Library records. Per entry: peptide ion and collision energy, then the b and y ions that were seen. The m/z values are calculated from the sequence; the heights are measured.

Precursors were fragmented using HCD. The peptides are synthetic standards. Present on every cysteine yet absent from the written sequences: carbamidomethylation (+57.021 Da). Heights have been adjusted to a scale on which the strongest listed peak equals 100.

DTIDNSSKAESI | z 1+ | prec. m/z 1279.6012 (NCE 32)
BEGIN PEAKS
217.082, 21.0 [b2]
219.134, 6.0 [y2]
330.166, 18.0 [b3]
445.193, 34.0 [b4]
547.309, 73.0 [y5]
559.236, 25.0 [b5]
634.341, 48.0 [y6]
646.268, 48.0 [b6]
721.373, 22.0 [y7]
733.300, 17.0 [b7]
835.416, 35.0 [y8]
861.395, 15.0 [b8]
932.432, 100.0 [b9]
950.443, 16.0 [y9]
1061.475, 74.0 [b10]
1063.527, 3.0 [y10]
1148.507, 21.0 [b11]
1164.574, 9.0 [y11]
END PEAKS

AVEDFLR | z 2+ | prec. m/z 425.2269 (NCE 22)
BEGIN PEAKS
171.113, 32.0 [b2]
175.119, 5.0 [y1]
288.203, 2.0 [y2]
300.155, 2.0 [b3]
340.174, 1.0 [y5 2+]
389.708, 5.0 [y6 2+]
435.271, 7.0 [y3]
550.298, 17.0 [y4]
679.341, 100.0 [y5]
778.409, 2.0 [y6]
END PEAKS

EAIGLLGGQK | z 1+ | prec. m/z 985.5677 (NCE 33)
BEGIN PEAKS
147.113, 7.0 [y1]
201.087, 8.0 [b2]
275.171, 7.0 [y2]
314.171, 6.0 [b3]
332.193, 25.0 [y3]
371.193, 46.0 [b4]
389.214, 100.0 [y4]
484.277, 31.0 [b5]
502.298, 71.0 [y5]
597.361, 6.0 [b6]
615.382, 18.0 [y6]
654.382, 4.0 [b7]
672.404, 62.0 [y7]
711.404, 4.0 [b8]
785.488, 24.0 [y8]
839.462, 4.0 [b9]
856.525, 5.0 [y9]
END PEAKS

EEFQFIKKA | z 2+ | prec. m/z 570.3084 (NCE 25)
BEGIN PEAKS
218.150, 81.0 [y2]
259.092, 84.0 [b2]
346.245, 69.0 [y3]
367.732, 6.0 [y6 2+]
406.161, 10.0 [b3]
441.266, 100.0 [y7 2+]
459.329, 34.0 [y4]
505.787, 41.0 [y8 2+]
525.785, 44.0 [b8 2+]
534.219, 12.0 [b4]
606.397, 69.0 [y5]
681.288, 27.0 [b5]
734.456, 43.0 [y6]
794.372, 29.0 [b6]
881.524, 87.0 [y7]
1010.567, 6.0 [y8]
END PEAKS

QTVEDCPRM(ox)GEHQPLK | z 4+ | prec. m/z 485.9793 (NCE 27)
BEGIN PEAKS
147.113, 27.1 [y1]
230.114, 14.3 [b2]
311.687, 4.3 [y5 2+]
329.182, 1.4 [b3]
357.250, 20.0 [y3]
403.545, 4.3 [y10 3+]
456.889, 45.7 [y11 3+]
478.237, 5.7 [y8 2+]
495.231, 68.6 [y12 3+]
538.245, 100.0 [y13 3+]
561.240, 2.9 [b14 3+]
571.268, 44.3 [y14 3+]
573.251, 2.9 [b5]
598.935, 7.1 [b15 3+]
604.814, 25.7 [y10 2+]
604.950, 5.7 [y15 3+]
622.367, 4.3 [y5]
684.829, 15.7 [y11 2+]
742.343, 28.6 [y12 2+]
806.864, 35.7 [y13 2+]
856.398, 1.4 [y14 2+]
END PEAKS

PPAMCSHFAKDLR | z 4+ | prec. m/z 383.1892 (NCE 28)
BEGIN PEAKS
175.119, 15.0 [y1]
195.113, 1.0 [b2]
266.150, 4.0 [b3]
288.203, 100.0 [y2]
296.168, 2.0 [y7 3+]
301.685, 2.0 [y5 2+]
375.219, 7.0 [y6 2+]
391.160, 12.0 [b7 2+]
397.190, 8.0 [b4]
403.230, 30.0 [y3]
414.851, 2.0 [b11 3+]
422.202, 3.0 [y10 3+]
443.748, 12.0 [y7 2+]
445.881, 2.0 [y11 3+]
464.694, 7.0 [b8 2+]
478.232, 46.0 [y12 3+]
487.264, 13.0 [y8 2+]
500.212, 3.0 [b9 2+]
531.325, 8.0 [y4]
557.221, 1.0 [b5]
564.260, 7.0 [b10 2+]
567.280, 21.0 [y9 2+]
602.362, 20.0 [y5]
632.800, 30.0 [y10 2+]
644.253, 2.0 [b6]
668.318, 40.0 [y11 2+]
749.430, 17.0 [y6]
781.312, 5.0 [b7]
886.489, 4.0 [y7]
973.521, 4.0 [y8]
1133.552, 2.0 [y9]
END PEAKS

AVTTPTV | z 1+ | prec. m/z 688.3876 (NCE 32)
BEGIN PEAKS
171.113, 20.0 [b2]
219.134, 14.0 [y2]
272.160, 9.0 [b3]
316.187, 100.0 [y3]
373.208, 3.0 [b4]
417.234, 10.0 [y4]
571.309, 4.0 [b6]
END PEAKS

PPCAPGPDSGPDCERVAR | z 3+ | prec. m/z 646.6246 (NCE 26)
BEGIN PEAKS
175.119, 6.1 [y1]
195.113, 4.0 [b2]
251.166, 7.1 [y4 2+]
345.224, 2.0 [y3]
355.143, 6.1 [b3]
395.703, 30.3 [y6 2+]
426.181, 17.2 [b4]
501.743, 1.0 [y8 2+]
573.770, 100.0 [y10 2+]
580.255, 2.0 [b6]
679.810, 2.0 [y12 2+]
708.320, 4.0 [y13 2+]
756.847, 86.8 [y14 2+]
792.334, 54.5 [b8]
872.380, 26.3 [y16 2+]
882.377, 8.1 [b17 2+]
905.426, 2.0 [y7]
920.907, 24.2 [y17 2+]
936.388, 2.0 [b10]
1148.468, 6.1 [b12]
END PEAKS

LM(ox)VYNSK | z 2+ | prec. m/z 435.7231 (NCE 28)
BEGIN PEAKS
147.113, 4.0 [y1]
234.145, 11.0 [y2]
261.127, 25.0 [b2]
348.188, 17.0 [y3]
360.195, 6.0 [b3]
379.181, 8.0 [y6 2+]
511.251, 32.0 [y4]
610.320, 100.0 [y5]
757.355, 38.0 [y6]
END PEAKS